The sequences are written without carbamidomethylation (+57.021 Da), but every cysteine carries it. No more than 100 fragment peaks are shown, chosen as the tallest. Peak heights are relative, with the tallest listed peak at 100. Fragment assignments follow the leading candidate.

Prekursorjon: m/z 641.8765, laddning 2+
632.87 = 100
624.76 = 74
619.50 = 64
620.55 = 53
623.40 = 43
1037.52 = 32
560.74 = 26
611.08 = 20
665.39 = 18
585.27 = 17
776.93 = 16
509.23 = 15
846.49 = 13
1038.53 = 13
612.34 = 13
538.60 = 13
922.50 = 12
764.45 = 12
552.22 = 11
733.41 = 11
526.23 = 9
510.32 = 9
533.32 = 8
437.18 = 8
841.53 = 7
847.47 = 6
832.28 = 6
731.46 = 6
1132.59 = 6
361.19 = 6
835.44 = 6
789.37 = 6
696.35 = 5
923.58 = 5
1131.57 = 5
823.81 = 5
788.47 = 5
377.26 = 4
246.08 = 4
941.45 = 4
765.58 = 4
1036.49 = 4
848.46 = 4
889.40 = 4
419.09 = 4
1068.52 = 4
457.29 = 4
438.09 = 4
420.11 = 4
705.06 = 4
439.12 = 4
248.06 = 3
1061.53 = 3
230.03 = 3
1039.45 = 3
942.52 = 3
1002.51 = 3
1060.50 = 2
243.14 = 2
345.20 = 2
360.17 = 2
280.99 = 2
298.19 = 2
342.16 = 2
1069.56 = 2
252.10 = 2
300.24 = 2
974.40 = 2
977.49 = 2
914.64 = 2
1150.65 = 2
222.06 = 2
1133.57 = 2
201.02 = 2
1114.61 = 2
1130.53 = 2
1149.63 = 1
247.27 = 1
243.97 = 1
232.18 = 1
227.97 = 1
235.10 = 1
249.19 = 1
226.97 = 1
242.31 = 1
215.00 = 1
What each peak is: y_4 (437.18) | y_5 +D (552.22) | y_6 +L (665.39) | y_7 +V (764.45) | y_8 +A (835.44) | y_9 +S (922.50) | y_10 +D (1037.52) | y_11^2 +K(+4) (585.27) | b_3 +LK(+4)D (361.19) | b_7 (731.46) | b_8 +D (846.49) | b_10 +QS (1061.53) | b_11 +A (1132.59) | b_11-H2O (1114.61) | prec-H2O^2 (632.87) | y_7 isotope (765.58) | b_8 isotope (847.47) | y_9 isotope (923.58) | y_10 isotope (1038.53) | b_11 isotope (1133.57)
Best match: LK(+4)DSAVLDQSAK(+4)
Reliability: 99%
Mass error: +0.4 ppm
Share of listed intensity explained: 35%
Backbone bonds with an ion: 10 of 11
From protein: Rab11 family-interacting protein 5 (RAB11FIP5, Q9BXF6)
Organism: Homo sapiens
Neutral mass: 1281.738 Da

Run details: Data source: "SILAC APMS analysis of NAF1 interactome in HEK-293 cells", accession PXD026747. Species: Homo sapiens. The sample: strain: Flp-In T-REx 293; material: cells; time: 3 h induction. Protease used: trypsin. Data were collected on LTQ Orbitrap Elite. Low-resolution MS/MS; allow 0.5 m/z on fragment masses.